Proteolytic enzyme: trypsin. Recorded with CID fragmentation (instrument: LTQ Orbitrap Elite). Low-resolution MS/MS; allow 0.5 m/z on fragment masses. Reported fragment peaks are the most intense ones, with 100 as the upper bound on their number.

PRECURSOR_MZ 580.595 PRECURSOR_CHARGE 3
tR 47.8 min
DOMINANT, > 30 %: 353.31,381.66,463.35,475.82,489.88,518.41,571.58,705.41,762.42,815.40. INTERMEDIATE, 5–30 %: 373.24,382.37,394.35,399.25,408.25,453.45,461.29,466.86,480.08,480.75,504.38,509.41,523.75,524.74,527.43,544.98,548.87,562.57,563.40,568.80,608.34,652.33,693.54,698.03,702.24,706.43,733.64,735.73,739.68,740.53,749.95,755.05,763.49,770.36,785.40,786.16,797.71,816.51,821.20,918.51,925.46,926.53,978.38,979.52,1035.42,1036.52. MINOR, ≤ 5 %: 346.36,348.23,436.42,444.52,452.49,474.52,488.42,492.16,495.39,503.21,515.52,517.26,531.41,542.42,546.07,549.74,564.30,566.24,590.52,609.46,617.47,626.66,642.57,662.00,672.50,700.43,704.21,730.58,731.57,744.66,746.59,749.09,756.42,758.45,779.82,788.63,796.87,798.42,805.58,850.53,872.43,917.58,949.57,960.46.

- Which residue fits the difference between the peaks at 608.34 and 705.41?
  The spacing comes out at 97.07. That corresponds to proline (P), residue mass 97.05.

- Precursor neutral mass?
  Multiplying (m/z − 1.00728) by 3 gives a neutral mass of 1738.763 Da.

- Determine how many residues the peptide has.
  It contains 16 residues.

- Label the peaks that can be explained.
  461.29 y4+; 608.34 y5+ +F; 705.41 y6+ +P; 353.31 y6++; 762.42 y7+ +G; 381.66 y7++; 925.46 y8+ +Y; 463.35 y8++; 544.98 y9++ +Y; 652.33 b7+; 815.40 b8+ +Y; 408.25 b8++; 978.38 b9+ +Y; 489.88 b9++; 1035.42 b10+ +G; 518.41 b10++; 698.03 b13++ +PFD; 733.64 b14++ +A; 797.71 b15++ +Q; 480.75 b9-H2O++; 509.41 b10-H2O++; 609.46 y5+ isotope; 706.43 y6+ isotope; 763.49 y7+ isotope; 816.51 b8+ isotope; 926.53 y8+ isotope; 979.52 b9+ isotope; 1036.52 b10+ isotope

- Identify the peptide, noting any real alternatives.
  #1 DHAGVGDYYGPFDAQK	almost certain

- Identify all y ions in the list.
  y4, y5, y6, y7, y8 and y9.

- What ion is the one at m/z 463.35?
  The signal at m/z 463.35 corresponds to y8++, namely the last 8 residues (YGPFDAQK), charge 2+.

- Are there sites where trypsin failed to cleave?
  Zero.

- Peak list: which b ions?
  b7, b8, b9, b10, b13, b14 and b15.